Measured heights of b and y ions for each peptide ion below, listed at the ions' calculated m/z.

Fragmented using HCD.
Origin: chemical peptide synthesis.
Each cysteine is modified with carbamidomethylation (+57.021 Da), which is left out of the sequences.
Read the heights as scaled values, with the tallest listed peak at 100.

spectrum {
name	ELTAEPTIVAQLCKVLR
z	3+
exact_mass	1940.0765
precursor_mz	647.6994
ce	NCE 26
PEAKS
> 243.134		6 b2
> 344.182		1 b3
> 494.292		2 y8^2+
> 543.826		4 y9^2+
> 600.368		2 y10^2+
> 650.892		3 y11^2+
> 675.397		2 y5
> 699.419		100 y12^2+
> 763.940		22 y13^2+
> 799.458		19 y14^2+
> 849.982		36 y15^2+
> 916.540		2 y7
> 987.577		4 y8
> 1086.645		2 y9
}

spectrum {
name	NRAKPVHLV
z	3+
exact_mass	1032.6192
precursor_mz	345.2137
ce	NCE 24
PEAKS
> 118.086		7 y1
> 231.170		6 y2
> 235.645		2 b4^2+
> 271.151		6 b2
> 282.679		15 y5^2+
> 284.172		2 b5^2+
> 342.188		8 b3
> 368.229		6 y3
> 402.235		100 b7^2+
> 458.777		28 b8^2+
> 467.298		3 y4
> 470.283		14 b4
> 564.350		15 y5
> 666.405		2 b6
}

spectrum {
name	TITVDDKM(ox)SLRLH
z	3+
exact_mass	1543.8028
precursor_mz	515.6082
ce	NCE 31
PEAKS
> 156.077		37 y1
> 215.139		20 b2
> 269.161		3 y2
> 316.187		3 b3
> 425.262		5 y3
> 450.758		7 y7^2+
> 508.271		15 y8^2+
> 538.346		3 y4
> 565.785		22 y9^2+
> 615.319		15 y10^2+
> 625.378		9 y5
> 638.832		1 b11^2+
> 665.843		100 y11^2+
> 722.385		5 y12^2+
> 772.413		5 y6
> 900.508		2 y7
> 1130.562		4 y9
}

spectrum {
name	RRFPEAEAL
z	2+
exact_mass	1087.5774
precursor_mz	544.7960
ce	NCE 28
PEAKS
> 132.102		17 y1
> 203.139		23 y2
> 313.210		9 b2
> 343.690		47 b5^2+
> 379.209		9 b6^2+
> 443.730		100 b7^2+
> 460.278		14 b3
> 479.249		49 b8^2+
> 629.314		14 y6
> 776.383		9 y7
> 886.453		3 b7
}

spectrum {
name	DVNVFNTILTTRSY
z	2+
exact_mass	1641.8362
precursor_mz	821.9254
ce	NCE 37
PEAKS
> 182.081		2 y1
> 215.103		55 b2
> 269.113		2 y2
> 329.146		100 b3
> 425.214		9 y3
> 428.214		19 b4
> 526.262		13 y4
> 575.282		2 b5
> 627.310		27 y5
> 740.394		35 y6
> 853.478		17 y7
> 954.525		17 y8
> 1068.568		34 y9
> 1215.637		53 y10
> 1314.705		7 y11
> 1428.748		4 y12
}

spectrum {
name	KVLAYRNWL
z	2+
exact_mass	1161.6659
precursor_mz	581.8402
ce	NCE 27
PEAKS
> 132.102		1 y1
> 228.171		12 b2
> 318.181		1 y2
> 341.255		6 b3
> 412.292		4 b4
> 423.253		1 b7^2+
> 468.259		1 y7^2+
> 516.293		8 b8^2+
> 588.325		5 y4
> 731.456		1 b6
> 751.389		18 y5
> 822.426		37 y6
> 845.499		2 b7
> 935.510		100 y7
> 1034.578		37 y8
}

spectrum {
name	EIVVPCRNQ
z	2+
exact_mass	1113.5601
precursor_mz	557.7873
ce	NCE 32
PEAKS
> 147.076		11 y1
> 243.134		31 b2
> 337.656		16 y5^2+
> 342.202		18 b3
> 417.220		2 y3
> 577.251		4 y4
> 674.304		100 y5
> 773.372		23 y6
> 872.441		20 y7
}

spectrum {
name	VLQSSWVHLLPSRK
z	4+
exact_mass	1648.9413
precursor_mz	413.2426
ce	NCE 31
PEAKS
> 147.113		18 y1
> 213.160		16 b2
> 244.153		11 y4^2+
> 303.214		2 y2
> 341.218		2 b3
> 390.246		8 y3
> 425.767		48 y7^2+
> 475.301		22 y8^2+
> 487.299		100 y4
> 568.340		17 y9^2+
> 600.383		46 y5
> 611.856		24 y10^2+
> 655.372		37 y11^2+
> 713.467		34 y6
> 719.402		5 y12^2+
> 850.526		21 y7
> 949.594		3 y8
}

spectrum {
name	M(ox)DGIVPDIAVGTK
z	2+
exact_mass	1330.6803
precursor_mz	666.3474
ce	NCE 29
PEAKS
> 147.113		1 y1
> 263.070		34 b2
> 305.182		9 y3
> 320.091		29 b3
> 400.729		4 y8^2+
> 404.250		9 y4
> 433.175		32 b4
> 450.263		2 y9^2+
> 475.287		6 y5
> 532.244		7 b5
> 588.372		8 y6
> 703.398		3 y7
> 800.451		100 y8
> 899.520		57 y9
> 1012.604		8 y10
> 1069.625		14 y11
> 1184.652		5 y12
}

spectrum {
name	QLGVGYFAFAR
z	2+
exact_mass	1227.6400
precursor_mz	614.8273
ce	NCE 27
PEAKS
> 175.119		5 y1
> 242.150		24 b2
> 246.156		6 y2
> 299.171		13 b3
> 387.700		1 y6^2+
> 393.224		10 y3
> 398.240		6 b4
> 455.261		1 b5
> 464.262		19 y4
> 465.745		2 y8^2+
> 550.798		1 y10^2+
> 611.330		40 y5
> 774.393		18 y6
> 831.415		100 y7
> 930.483		9 y8
> 987.505		64 y9
> 1100.589		4 y10
}

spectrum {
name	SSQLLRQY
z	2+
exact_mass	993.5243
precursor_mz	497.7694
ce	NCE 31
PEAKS
> 175.071		22 b2
> 182.081		12 y1
> 303.130		13 b3
> 310.140		5 y2
> 416.214		9 b4
> 466.241		46 y3
> 579.325		91 y4
> 685.399		11 b6
> 692.409		100 y5
> 813.458		5 b7
> 820.468		47 y6
}

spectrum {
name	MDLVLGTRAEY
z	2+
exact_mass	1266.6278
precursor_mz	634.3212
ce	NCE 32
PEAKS
> 182.081		5 y1
> 247.075		48 b2
> 360.159		59 b3
> 459.227		10 b4
> 538.262		3 y4
> 629.333		1 b6
> 639.310		7 y5
> 696.331		73 y6
> 809.415		100 y7
> 886.482		2 b8
> 908.484		30 y8
> 957.519		1 b9
> 1021.568		11 y9
> 1086.561		2 b10
> 1136.595		6 y10
}